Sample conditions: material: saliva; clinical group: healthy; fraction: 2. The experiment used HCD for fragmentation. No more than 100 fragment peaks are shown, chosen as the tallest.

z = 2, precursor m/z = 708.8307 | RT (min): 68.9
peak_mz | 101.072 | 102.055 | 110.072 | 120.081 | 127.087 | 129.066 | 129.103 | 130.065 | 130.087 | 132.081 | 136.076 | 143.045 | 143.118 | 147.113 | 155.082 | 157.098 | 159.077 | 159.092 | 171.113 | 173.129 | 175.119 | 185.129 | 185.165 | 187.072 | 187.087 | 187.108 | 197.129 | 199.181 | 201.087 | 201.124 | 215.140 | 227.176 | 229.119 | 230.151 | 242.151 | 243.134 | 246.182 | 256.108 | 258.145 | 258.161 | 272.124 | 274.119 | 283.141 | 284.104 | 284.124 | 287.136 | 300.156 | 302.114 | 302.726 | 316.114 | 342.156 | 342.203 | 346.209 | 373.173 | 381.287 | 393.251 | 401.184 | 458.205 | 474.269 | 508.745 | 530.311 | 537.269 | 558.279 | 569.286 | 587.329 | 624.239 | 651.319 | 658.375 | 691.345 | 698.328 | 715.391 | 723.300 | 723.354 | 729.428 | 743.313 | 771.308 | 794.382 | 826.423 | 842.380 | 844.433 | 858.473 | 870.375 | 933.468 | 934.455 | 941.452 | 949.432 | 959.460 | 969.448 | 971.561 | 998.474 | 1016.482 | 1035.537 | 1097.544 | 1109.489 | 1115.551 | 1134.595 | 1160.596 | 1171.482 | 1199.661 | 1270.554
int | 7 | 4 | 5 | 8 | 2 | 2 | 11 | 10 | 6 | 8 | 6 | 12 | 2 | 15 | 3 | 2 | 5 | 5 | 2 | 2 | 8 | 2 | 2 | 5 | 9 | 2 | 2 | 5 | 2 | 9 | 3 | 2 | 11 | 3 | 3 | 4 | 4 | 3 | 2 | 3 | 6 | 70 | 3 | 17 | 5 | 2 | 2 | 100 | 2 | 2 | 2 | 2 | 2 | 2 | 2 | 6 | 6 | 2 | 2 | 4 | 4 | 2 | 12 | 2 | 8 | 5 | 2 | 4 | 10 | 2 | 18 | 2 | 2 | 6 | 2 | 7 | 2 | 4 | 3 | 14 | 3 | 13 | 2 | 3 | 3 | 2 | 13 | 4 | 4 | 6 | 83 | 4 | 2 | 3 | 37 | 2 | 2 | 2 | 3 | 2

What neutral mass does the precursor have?
A neutral mass of 1415.647 Da follows from (m/z − 1.00728) × 2.

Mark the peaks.
y1 +K 147.113, y2 +V 246.182, y3 +F 393.251, y4 +H 530.311, y5 +G 587.329, y6 +A 658.375, y7 +G 715.391, y8 +E 844.433, y9 +D 959.460, y10 +G 1016.482, y10++ 508.745, y11 +V 1115.551, y11++ 558.279, y12++ +W 651.319, b2 +DW 302.114, b3 +V 401.184, b4 +G 458.205, b11 1171.482, b12 +V 1270.554, y1-H2O 129.103, y1-NH3 130.087, y8-H2O 826.423, y9-H2O 941.452, y10-H2O 998.474, y11-H2O 1097.544, b2-H2O 284.104, a2 274.119, GA-CO internal 101.072, GA internal 129.066, VG internal 157.098, EG-CO internal 159.077, EG internal 187.072, VGD internal 272.124, GHF internal 342.156, imm E 102.055, imm H 110.072, imm F 120.081, imm W 159.092

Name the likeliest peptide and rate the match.
DWVGDEGAGHFVK (prob. 99%)